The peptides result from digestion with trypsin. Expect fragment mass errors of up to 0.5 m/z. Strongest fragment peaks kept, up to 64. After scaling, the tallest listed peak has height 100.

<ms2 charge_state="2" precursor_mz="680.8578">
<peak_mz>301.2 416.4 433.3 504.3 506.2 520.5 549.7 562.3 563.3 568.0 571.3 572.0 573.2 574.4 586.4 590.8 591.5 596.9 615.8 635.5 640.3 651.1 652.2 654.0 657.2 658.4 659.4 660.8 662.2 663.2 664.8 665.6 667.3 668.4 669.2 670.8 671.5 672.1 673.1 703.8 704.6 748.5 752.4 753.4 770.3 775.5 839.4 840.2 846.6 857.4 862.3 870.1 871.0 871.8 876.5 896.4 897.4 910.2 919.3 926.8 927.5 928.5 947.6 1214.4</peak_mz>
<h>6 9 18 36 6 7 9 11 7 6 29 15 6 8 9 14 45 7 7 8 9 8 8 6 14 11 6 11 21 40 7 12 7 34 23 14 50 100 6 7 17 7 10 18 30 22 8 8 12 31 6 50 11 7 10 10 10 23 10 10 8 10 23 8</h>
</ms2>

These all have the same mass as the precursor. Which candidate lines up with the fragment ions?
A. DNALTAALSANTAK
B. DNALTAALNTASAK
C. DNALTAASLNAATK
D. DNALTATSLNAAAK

The peptide is DNALTAALSANTAK (A).

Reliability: 0.99
Assignments: y4-NH3 at 416.4, y4 at 433.3, y5 at 504.3, y6-NH3 at 574.4, b6 at 586.4, y6 at 591.5, b7-NH3 at 640.3, b7 at 657.2, precursor-H2O²⁺ at 672.1, y7 at 704.6, b8-H2O at 752.4, b8-NH3 at 753.4, b8 at 770.3, y8 at 775.5, b9-H2O at 839.4, y9 at 846.6, b9 at 857.4, b10 at 928.5, y10 at 947.6